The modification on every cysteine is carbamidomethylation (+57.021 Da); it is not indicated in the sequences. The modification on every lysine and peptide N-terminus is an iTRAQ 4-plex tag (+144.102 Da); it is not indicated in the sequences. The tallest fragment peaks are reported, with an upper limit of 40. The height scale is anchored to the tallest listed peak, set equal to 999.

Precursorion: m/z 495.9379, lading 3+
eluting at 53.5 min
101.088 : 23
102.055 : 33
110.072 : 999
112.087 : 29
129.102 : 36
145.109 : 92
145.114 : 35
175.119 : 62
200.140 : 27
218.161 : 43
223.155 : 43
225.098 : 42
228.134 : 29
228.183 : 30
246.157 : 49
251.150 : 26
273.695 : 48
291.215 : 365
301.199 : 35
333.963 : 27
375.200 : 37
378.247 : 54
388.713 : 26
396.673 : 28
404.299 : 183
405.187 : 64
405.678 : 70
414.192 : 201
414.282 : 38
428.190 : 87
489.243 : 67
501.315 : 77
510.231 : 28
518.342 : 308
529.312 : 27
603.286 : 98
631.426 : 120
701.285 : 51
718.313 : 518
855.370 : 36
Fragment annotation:
* 102.055 = E immonium
* 110.072 = H immonium
* 145.109 = tag ion
* 200.140 = int IN-CO
* 218.161 = a1+
* 223.155 = int HI-CO
* 228.134 = int IN
* 246.157 = b1+
* 251.150 = int HI
* 291.215 = y1+
* 375.200 = b2+
* 404.299 = y2+
* 428.190 = b6++
* 489.243 = b3+
* 501.315 = y3-NH3+
* 518.342 = y3+
* 603.286 = b4+
* 631.426 = y4+
* 701.285 = b5-NH3+
* 718.313 = b5+
* 855.370 = b6+
Potential peptides:
- TENNDHINLK - 99%
Modified residues: only the fixed ones; Theoretical neutral mass: 1484.7827 Da; Error: +6.2 ppm; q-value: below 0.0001; Taxon: Mus musculus; Observed mass: 1484.792 Da

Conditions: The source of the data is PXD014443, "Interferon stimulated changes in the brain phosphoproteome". The sample was prepared from Mus musculus. Digested with trypsin. The spectra were recorded on Q Exactive.